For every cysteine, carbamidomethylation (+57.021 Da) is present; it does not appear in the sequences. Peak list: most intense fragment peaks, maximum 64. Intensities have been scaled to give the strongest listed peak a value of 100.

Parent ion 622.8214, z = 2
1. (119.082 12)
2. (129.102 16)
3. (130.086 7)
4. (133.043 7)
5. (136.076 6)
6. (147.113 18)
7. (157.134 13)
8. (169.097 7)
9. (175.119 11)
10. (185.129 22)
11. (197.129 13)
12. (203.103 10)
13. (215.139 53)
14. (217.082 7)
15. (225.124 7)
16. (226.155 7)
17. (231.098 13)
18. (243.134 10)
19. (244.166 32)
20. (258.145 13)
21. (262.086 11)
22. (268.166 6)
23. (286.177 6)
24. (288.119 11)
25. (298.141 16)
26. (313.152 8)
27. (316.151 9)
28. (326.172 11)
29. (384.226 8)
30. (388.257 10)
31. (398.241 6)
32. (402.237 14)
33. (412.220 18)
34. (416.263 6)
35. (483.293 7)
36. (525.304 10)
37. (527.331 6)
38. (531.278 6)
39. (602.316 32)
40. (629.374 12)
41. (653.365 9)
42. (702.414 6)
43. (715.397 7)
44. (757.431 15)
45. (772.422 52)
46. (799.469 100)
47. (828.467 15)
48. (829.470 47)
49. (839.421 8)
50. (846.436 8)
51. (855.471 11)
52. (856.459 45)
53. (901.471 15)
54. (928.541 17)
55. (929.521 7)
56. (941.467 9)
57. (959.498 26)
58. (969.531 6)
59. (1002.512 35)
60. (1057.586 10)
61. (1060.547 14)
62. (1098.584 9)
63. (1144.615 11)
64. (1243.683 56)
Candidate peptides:
* EITEGIAESAPK - 99%
Calculated monoisotopic mass: 1243.6296 Da; Mass error: -1.1 ppm; Bond coverage: 9 of 11; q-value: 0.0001; Residues whose order the peaks leave open: E1-I2, S9-A10
Assignments:
1. (119.082 12) "unknown"
2. (129.102 16) "y1-H2O"
3. (130.086 7) "y1-NH3"
4. (133.043 7) "unknown"
5. (136.076 6) "unknown"
6. (147.113 18) "y1"
7. (157.134 13) "unknown"
8. (169.097 7) "unknown"
9. (175.119 11) "unknown"
10. (185.129 22) "unknown"
11. (197.129 13) "unknown"
12. (203.103 10) "unknown"
13. (215.139 53) "a2"
14. (217.082 7) "unknown"
15. (225.124 7) "b2-H2O"
16. (226.155 7) "y2-H2O"
17. (231.098 13) "unknown"
18. (243.134 10) "b2"
19. (244.166 32) "y2"
20. (258.145 13) "unknown"
21. (262.086 11) "unknown"
22. (268.166 6) "unknown"
23. (286.177 6) "unknown"
24. (288.119 11) "internal TEG"
25. (298.141 16) "unknown"
26. (313.152 8) "unknown"
27. (316.151 9) "unknown"
28. (326.172 11) "b3-H2O"
29. (384.226 8) "y4-H2O"
30. (388.257 10) "unknown"
31. (398.241 6) "unknown"
32. (402.237 14) "y4"
33. (412.220 18) "unknown"
34. (416.263 6) "unknown"
35. (483.293 7) "unknown"
36. (525.304 10) "unknown"
37. (527.331 6) "unknown"
38. (531.278 6) "y5"
39. (602.316 32) "y6"
40. (629.374 12) "unknown"
41. (653.365 9) "unknown"
42. (702.414 6) "unknown"
43. (715.397 7) "y7"
44. (757.431 15) "unknown"
45. (772.422 52) "y8"
46. (799.469 100) "unknown"
47. (828.467 15) "unknown"
48. (829.470 47) "unknown"
49. (839.421 8) "unknown"
50. (846.436 8) "unknown"
51. (855.471 11) "unknown"
52. (856.459 45) "unknown"
53. (901.471 15) "y9"
54. (928.541 17) "unknown"
55. (929.521 7) "unknown"
56. (941.467 9) "unknown"
57. (959.498 26) "unknown"
58. (969.531 6) "unknown"
59. (1002.512 35) "y10"
60. (1057.586 10) "unknown"
61. (1060.547 14) "unknown"
62. (1098.584 9) "unknown"
63. (1144.615 11) "unknown"
64. (1243.683 56) "unknown"
Probable second peptide in the scan: LATCPTNVLQK [z=2] - 185.129 b2, 286.177 b3, 388.257 y3, 702.414 y6, 799.469 y7, 959.498 y8, 1060.547 y9

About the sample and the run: Spermatostyles microdissected from seminal vesicles, sperm removed, solubilised in Laemmli buffer, separated by SDS-PAGE into 4 slices, in-gel trypsin digestion; nanoLC C18 90 min gradient on Orbitrap Fusion Lumos, data-dependent top-20 CID MS/MS. Sample conditions: organism: Cuerna striata; material: spermatostyles (pooled from several males); extract: SDS-PAGE gel slice, in-gel tryptic digest; fraction: gel slice 4. Peptides were generated by digestion with trypsin. Spectrometer: Orbitrap Fusion Lumos.